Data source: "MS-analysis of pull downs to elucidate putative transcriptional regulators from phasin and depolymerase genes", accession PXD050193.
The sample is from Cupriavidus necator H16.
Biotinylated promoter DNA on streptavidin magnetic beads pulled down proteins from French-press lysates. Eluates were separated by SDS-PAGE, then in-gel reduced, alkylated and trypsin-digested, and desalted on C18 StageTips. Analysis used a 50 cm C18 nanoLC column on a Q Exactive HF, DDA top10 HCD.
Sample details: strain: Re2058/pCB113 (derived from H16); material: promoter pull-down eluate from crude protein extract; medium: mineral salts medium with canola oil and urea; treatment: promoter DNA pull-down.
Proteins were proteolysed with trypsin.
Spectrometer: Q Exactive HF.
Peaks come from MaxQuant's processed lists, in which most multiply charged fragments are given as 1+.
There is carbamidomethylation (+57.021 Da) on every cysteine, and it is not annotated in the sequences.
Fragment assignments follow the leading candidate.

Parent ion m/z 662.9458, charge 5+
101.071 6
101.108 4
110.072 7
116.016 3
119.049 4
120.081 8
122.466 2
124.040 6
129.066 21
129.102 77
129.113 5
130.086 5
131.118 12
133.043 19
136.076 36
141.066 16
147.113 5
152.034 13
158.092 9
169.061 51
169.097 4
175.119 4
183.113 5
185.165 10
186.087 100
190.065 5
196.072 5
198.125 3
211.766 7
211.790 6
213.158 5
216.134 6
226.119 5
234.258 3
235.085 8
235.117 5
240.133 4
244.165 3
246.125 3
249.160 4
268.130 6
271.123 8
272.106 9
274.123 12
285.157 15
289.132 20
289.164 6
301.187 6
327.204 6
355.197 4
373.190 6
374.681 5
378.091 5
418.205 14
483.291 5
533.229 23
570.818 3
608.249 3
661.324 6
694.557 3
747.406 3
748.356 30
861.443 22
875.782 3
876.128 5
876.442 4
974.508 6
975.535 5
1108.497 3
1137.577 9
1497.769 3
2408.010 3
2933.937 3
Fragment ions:
101.071 → Q immonium
101.108 → K immonium
110.072 → H immonium
120.081 → F immonium
129.113 → R immonium
133.043 → C(cam) immonium
136.076 → Y immonium
158.092 → a(2)
169.061 → b(2)-NH3
175.119 → y(1)
185.165 → internal VL-CO
186.087 → b(2)
198.125 → internal SK-H2O
213.158 → internal VL
216.134 → internal SK
235.117 → internal PH
246.125 → internal LC-CO
268.130 → b(3)-NH3
274.123 → internal LC
285.157 → b(3)
289.132 → internal CK
289.164 → y(3)
355.197 → internal PGSI
373.190 → internal VLC
374.681 → y(7)++
418.205 → y(4)
483.291 → internal PGSIK
533.229 → y(5)
661.324 → y(6)
748.356 → y(7)
861.443 → y(8)
875.782 → y(24)+++
974.508 → y(9)
1137.577 → y(10)
Best hit: GQVLCKPGSIKPHTHFTGEVYILSKDEGGR, 0.90
Formula: C146H232N42O44S
Mass error: -0.1 ppm
Bonds covered: 12 of 29
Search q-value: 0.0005